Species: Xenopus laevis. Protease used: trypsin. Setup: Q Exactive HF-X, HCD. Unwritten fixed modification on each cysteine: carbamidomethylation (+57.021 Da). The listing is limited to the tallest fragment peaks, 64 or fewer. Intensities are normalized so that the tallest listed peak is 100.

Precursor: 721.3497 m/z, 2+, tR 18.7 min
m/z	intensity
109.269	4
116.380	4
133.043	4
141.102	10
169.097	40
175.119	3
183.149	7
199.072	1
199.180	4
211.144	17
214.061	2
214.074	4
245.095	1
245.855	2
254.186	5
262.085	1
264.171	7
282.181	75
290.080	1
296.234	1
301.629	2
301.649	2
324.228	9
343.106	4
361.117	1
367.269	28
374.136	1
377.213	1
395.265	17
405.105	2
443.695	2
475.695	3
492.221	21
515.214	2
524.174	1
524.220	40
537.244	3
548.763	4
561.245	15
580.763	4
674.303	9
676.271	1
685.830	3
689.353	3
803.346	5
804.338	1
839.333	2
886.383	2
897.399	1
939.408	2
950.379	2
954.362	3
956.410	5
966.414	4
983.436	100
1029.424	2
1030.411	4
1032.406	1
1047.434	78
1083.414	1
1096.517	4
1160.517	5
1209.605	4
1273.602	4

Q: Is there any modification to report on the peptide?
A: Yes, it carries oxidation on M6.

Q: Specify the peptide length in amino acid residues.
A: Length: 12 residues.

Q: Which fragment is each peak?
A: 175.119 y1 +R; 377.213 y3 +TT; 537.244 y4 +C; 674.303 y5 +H; 803.346 y6 +E; 950.379 y7 +M[Oxidation]; 475.695 y7++; 1047.434 y8 +P; 524.220 y8++; 1160.517 y9 +I; 580.763 y9++; 1273.602 y10 +L; 685.830 y11++ +P; 169.097 b2 +AP; 282.181 b3 +L; 395.265 b4 +I; 886.383 y7-CH4SO; 443.695 y7-CH4SO++; 983.436 y8-CH4SO; 1029.424 y8-H2O; 1030.411 y8-NH3; 492.221 y8-CH4SO++; 515.214 y8-H2O++; 1096.517 y9-CH4SO; 548.763 y9-CH4SO++; 1209.605 y10-CH4SO; 264.171 b3-H2O; 141.102 a2; 254.186 a3; 367.269 a4; 689.353 precursor-CH4SO++; 183.149 PL-CO internal; 211.144 PL internal; 245.095 PM[Oxidation] internal; 262.085 CT internal; 324.228 PLI internal; 374.136 PM[Oxidation]E internal; 133.043 imm C(cam)

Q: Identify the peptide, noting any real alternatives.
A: APLIPM[Oxidation]EHCTTR
Match confidence: 0.99
Next best: -
Another precursor seems to contribute: EACEDYDPCER (2+), giving 361.117 b3; 561.245 y4; 676.271 y5; 839.333 y6; 954.362 y7